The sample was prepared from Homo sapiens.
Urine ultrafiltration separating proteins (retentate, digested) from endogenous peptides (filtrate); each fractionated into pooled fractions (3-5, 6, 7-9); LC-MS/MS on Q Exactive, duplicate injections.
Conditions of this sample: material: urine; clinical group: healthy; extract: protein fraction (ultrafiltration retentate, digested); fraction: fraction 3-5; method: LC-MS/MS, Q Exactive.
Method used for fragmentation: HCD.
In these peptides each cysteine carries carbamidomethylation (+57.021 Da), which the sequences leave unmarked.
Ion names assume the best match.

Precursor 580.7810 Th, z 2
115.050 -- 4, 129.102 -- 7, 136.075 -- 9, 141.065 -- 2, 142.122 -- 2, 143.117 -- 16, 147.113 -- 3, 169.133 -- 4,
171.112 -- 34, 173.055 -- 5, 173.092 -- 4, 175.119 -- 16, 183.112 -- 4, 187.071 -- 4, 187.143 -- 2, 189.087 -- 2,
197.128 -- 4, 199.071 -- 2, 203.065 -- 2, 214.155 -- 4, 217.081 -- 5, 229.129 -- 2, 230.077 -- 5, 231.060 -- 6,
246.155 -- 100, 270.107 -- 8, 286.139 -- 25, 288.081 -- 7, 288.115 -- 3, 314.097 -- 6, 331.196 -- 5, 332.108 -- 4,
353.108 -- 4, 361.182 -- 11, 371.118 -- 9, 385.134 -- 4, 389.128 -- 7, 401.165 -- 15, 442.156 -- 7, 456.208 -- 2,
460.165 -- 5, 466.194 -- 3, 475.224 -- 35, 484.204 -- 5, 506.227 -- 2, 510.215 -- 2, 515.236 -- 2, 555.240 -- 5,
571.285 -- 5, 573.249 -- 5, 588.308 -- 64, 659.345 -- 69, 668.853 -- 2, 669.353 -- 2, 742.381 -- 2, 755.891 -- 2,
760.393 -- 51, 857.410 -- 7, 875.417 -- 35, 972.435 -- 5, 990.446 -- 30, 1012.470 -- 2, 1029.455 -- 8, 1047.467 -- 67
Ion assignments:
175.119	y1
246.155	y2
361.182	y3
475.224	y4
588.308	y5
659.345	y6
760.393	y7
875.417	y8
990.446	y9
1047.467	y10
171.112	b2
286.139	b3
401.165	b4
573.249	b6
229.129	y2-NH3
571.285	y5-NH3
742.381	y7-H2O
857.410	y8-H2O
972.435	y9-H2O
1029.455	y10-H2O
515.236	y10-H2O^2
484.204	b5-H2O
555.240	b6-H2O
143.117	a2
173.055	internal GD
173.092	internal TA
187.071	internal DA
189.087	internal DT-CO
199.071	internal DT-H2O
203.065	internal DD-CO
217.081	internal DT
230.077	internal ND
231.060	internal DD
288.081	internal GDD
314.097	internal DDT-H2O
332.108	internal DDT
389.128	internal GDDT
Candidate sequences:
- LGDDTALNDAR [firm]
PTMs: none
Mass error: +0.4 ppm
Explained intensity: 87%
Bond coverage: 10 of 10
Source protein: Vitelline membrane outer layer protein 1 homolog (VMO1, Q7Z5L0)
Organism: Homo sapiens
Measured neutral mass: 1159.547 Da